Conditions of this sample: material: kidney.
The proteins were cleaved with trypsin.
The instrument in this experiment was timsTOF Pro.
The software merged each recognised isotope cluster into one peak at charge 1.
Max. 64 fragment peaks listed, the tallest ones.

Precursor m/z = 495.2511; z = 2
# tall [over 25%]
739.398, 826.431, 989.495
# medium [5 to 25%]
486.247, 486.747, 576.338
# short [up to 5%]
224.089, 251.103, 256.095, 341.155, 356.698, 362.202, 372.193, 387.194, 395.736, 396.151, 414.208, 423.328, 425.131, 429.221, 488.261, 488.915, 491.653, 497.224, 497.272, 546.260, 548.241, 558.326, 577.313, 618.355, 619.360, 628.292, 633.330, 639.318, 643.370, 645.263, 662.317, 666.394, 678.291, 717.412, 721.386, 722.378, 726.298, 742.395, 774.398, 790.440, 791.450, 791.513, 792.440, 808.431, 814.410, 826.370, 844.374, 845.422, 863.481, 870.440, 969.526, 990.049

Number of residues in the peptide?
The peptide is 7 residues long.

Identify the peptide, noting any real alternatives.
YSYK[hydroxyisobutyryl]NTK [90%]

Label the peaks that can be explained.
362.202 (y3) | 576.338 (y4) | 739.398 (y5) | 826.431 (y6) | 251.103 (b2) | 628.292 (b4) | 558.326 (y4-H2O) | 721.386 (y5-H2O) | 722.378 (y5-NH3) | 808.431 (y6-H2O) | 396.151 (b3-H2O) | 826.370 (b6-NH3) | 486.247 (prec-H2O 2+) | 989.495 (prec)